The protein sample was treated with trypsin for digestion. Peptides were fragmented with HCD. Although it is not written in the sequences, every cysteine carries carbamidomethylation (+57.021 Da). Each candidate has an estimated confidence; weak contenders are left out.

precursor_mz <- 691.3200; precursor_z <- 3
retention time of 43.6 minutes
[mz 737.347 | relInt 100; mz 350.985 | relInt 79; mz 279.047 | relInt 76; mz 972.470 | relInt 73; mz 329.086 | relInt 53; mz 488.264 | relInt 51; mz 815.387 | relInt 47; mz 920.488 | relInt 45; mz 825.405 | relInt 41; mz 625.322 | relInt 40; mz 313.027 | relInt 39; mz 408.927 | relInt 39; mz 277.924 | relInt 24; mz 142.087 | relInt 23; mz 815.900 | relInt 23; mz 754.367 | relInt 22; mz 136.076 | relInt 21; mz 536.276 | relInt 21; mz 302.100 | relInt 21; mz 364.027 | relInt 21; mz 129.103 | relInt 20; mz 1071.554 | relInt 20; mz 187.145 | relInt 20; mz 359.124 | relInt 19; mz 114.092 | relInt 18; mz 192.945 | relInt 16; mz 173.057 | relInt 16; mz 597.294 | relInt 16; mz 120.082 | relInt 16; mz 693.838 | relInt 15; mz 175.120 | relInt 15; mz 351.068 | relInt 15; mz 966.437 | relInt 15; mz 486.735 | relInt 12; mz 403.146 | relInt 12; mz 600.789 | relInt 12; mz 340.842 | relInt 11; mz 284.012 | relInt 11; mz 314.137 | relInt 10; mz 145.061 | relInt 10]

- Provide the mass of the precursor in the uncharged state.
  Taking the proton mass 1.00728 off the m/z and then multiplying by 3 gives 2070.938 Da.

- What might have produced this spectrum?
  - [+42.0106]-VGDEGVSGEEVFAEHGGQAR (prob. 99%)

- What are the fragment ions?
  y_1 at 175.12, y_5 at 488.26, y_6 at 625.32, y_7 at 754.37, y_8 at 825.41, y_9 at 972.47, y_9(2+) at 486.74, y_10 at 1071.55, y_10(2+) at 536.28, y_11(2+) at 600.79, y_13(2+) at 693.84, y_14(2+) at 737.35, y_16(2+) at 815.39, b_1 at 142.09, b_3 at 314.14, a_1 at 114.09, internal SG at 145.06, internal GD at 173.06, internal GDE at 302.10, internal GDEG at 359.12, imm F at 120.08

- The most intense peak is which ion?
  m/z 737.347 is identified as y_14(2+), representing the last 14 residues (SGEEVFAEHGGQAR), charge 2+.

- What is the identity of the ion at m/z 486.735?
  Peak at m/z 486.735, assigned y_9(2+): the last 9 residues (FAEHGGQAR), charge 2+.

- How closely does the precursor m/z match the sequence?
  The calculated m/z is 691.3154, so the error is +6.7 ppm.

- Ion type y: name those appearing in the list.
  y1, y5, y6, y7, y8, y9, y10, y11, y13, y14 and y16.